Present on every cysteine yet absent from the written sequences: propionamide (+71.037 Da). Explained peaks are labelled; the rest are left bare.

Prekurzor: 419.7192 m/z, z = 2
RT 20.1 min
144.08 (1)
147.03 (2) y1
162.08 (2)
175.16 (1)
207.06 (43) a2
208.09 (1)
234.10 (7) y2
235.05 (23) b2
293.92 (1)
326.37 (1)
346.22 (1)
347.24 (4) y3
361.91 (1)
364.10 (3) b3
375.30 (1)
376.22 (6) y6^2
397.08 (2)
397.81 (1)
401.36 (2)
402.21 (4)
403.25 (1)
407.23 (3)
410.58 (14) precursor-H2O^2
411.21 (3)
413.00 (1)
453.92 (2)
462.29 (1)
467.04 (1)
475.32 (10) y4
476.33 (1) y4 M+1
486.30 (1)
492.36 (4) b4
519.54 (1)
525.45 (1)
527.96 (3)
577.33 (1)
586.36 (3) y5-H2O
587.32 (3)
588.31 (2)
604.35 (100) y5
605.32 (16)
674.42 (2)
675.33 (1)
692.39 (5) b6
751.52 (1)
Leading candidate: SFEQISK (confidence 99%)
Mods: none
Formula: C37H59N9O13
Calculated monoisotopic mass: 837.4232 Da
Precursor mass error: +0.7 ppm
Matched intensity: 77%
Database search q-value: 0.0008
Order not fixed by the main ion series: none

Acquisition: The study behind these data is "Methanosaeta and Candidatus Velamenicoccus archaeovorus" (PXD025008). The sample: run type: fraction series; organism: Methanosaeta and Candidatus Velamenicoccus archaeovorus (enrichment culture); material: cells; medium: methanogenic medium with limonene as carbon source; fraction: gel slice 10. Enzymatic digestion was performed using trypsin. The instrument was LTQ Orbitrap Velos, and the fragmentation method was CID. Fragments were measured at unit resolution, so match them within 0.5 m/z.